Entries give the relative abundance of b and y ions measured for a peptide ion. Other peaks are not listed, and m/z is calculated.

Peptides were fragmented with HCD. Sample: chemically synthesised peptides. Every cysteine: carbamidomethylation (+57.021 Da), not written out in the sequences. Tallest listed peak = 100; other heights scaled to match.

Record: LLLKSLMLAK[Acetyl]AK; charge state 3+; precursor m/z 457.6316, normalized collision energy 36
147.113|13 y1+
218.150|34 y2+
227.175|33 b2+
340.259|6 b3+
388.255|61 y3+
459.293|100 y4+
468.354|1 b4+
516.318|12 y9++
555.386|11 b5+
572.377|63 y5+
572.860|2 y10++
668.471|11 b6+
703.417|24 y6+
799.511|9 b7+
816.501|12 y7+
903.533|46 y8+
1031.628|7 y9+

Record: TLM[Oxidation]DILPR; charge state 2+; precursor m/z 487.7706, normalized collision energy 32
175.119|16 y1+
215.139|30 b2+
272.172|46 y2+
380.705|14 y6++
385.256|40 y3+
437.247|12 y7++
477.201|6 b4+
498.340|53 y4+
613.367|83 y5+
760.402|100 y6+

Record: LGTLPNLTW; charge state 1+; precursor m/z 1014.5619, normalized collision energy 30
171.113|4 b2+
205.097|16 y1+
272.160|27 b3+
306.145|15 y2+
385.245|7 b4+
419.229|8 y3+
596.340|13 b6+
630.325|100 y5+
709.424|9 b7+
743.409|10 y6+
810.472|4 b8+

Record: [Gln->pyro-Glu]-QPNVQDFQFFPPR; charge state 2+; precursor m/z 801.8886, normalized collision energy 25
175.119|11 y1+
272.172|5 y2+
323.135|13 b3+
369.224|100 y3+
422.203|18 b4+
516.293|15 y4+
550.262|8 b5+
663.361|7 y5+
665.289|12 b6+
791.420|7 y6+
812.357|10 b7+
938.488|8 y7+
940.416|4 b8+
1053.515|18 y8+
1087.484|30 b9+
1181.574|19 y9+

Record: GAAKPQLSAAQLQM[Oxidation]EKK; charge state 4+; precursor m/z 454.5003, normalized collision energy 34
129.066|100 b2+
147.113|40 y1+
200.103|44 b3+
227.120|11 y5+++
275.208|55 y2+
277.158|7 b6++
328.198|8 b4+
331.180|4 y8+++
333.700|3 b7++
377.216|5 b8++
396.718|18 y6++
404.250|14 y3+
412.735|3 b9++
425.251|18 b5+
448.253|4 b10++
460.747|15 y7++
496.266|63 y8++
496.601|53 y13+++
512.283|3 b11++
531.784|36 y9++
539.299|12 y14+++
551.286|49 y4+
553.309|93 b6+
562.978|14 y15+++
575.300|49 y10++
631.842|27 y11++
632.854|7 b13++
666.393|16 b7+
679.344|63 y5+
695.872|18 y12++
744.398|82 y13++
753.425|3 b8+
792.428|81 y6+
824.462|11 b9+
895.500|11 b10+
920.487|22 y7+
991.524|21 y8+
1062.561|10 y9+
1149.593|25 y10+
1262.677|16 y11+

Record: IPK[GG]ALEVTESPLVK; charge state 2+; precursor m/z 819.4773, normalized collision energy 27
147.113|4 y1+
211.144|3 b2+
246.181|4 y2+
453.282|15 b3+
456.318|9 y4+
524.319|8 b4+
543.350|6 y5+
637.403|6 b5+
640.348|3 b11++
672.393|1 y6+
696.890|3 b12++
714.409|9 y12++
746.424|1 b13++
762.935|100 y13++
766.446|4 b6+
773.440|8 y7+
865.514|6 b7+
872.509|7 y8+
966.562|2 b8+
1001.551|10 y9+
1095.604|3 b9+
1114.635|11 y10+
1182.636|5 b10+
1185.672|16 y11+
1392.773|2 b12+
1427.810|5 y12+
1491.842|1 b13+

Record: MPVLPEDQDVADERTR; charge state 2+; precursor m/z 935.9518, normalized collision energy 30
175.119|27 y1+
328.169|73 b3+
441.253|45 b4+
545.268|36 y9++
561.310|100 y4+
602.781|9 y10++
715.829|100 y12++
772.371|64 y13++
782.375|55 b7+
821.905|45 y14++
846.443|64 y7+
1025.461|45 b9+
1089.528|55 y9+
1310.593|36 b12+
1430.651|45 y12+

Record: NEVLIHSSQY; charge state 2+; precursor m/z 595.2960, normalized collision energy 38
182.081|77 y1+
244.093|100 b2+
310.140|4 y2+
343.161|58 b3+
456.245|13 b4+
484.204|5 y4+
621.263|53 y5+
706.388|6 b6+
734.347|15 y6+
793.420|4 b7+
847.431|17 y7+
946.499|9 y8+

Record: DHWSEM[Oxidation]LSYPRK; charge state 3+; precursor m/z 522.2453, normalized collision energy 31
147.113|6 y1+
200.637|3 y3++
253.093|76 b2+
282.169|5 y4++
303.214|1 y2+
325.685|9 y5++
328.127|3 b5++
382.227|4 y6++
400.267|63 y3+
401.645|21 b6++
439.172|22 b3+
455.744|7 y7++
501.703|5 b8++
520.266|5 y8++
526.204|13 b4+
563.330|51 y4+
563.782|13 y9++
650.362|100 y5+
655.247|34 b5+
656.821|27 y10++
763.446|28 y6+
802.282|33 b6+
910.482|2 y7+
915.367|5 b7+
1002.399|2 b8+
1039.524|2 y8+
1126.556|2 y9+

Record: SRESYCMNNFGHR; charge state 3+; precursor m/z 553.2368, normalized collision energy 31
156.593|7 y2++
175.119|42 y1+
185.103|4 y3++
244.140|5 b2+
258.638|12 y4++
312.143|8 b5++
312.178|15 y2+
315.659|6 y5++
369.199|93 y3+
372.680|11 y6++
373.183|7 b3+
392.158|25 b6++
438.201|6 y7++
457.678|3 b7++
460.215|28 b4+
514.700|6 b8++
516.268|66 y4+
518.216|7 y8++
571.721|9 b9++
623.278|100 b5+
630.311|66 y5+
643.264|2 y10++
645.255|4 b10++
744.354|68 y6+
783.309|92 b6+
875.394|22 y7+
914.349|28 b7+
1028.392|20 b8+
1035.425|4 y8+
1142.435|15 b9+

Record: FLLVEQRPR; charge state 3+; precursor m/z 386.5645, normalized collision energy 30
175.119|3 y1+
261.160|5 b2+
272.172|6 y2+
278.669|16 y4++
343.191|4 y5++
392.725|19 y6++
449.267|100 y7++
505.809|36 y8++
556.331|1 y4+
685.374|3 y5+
784.442|2 y6+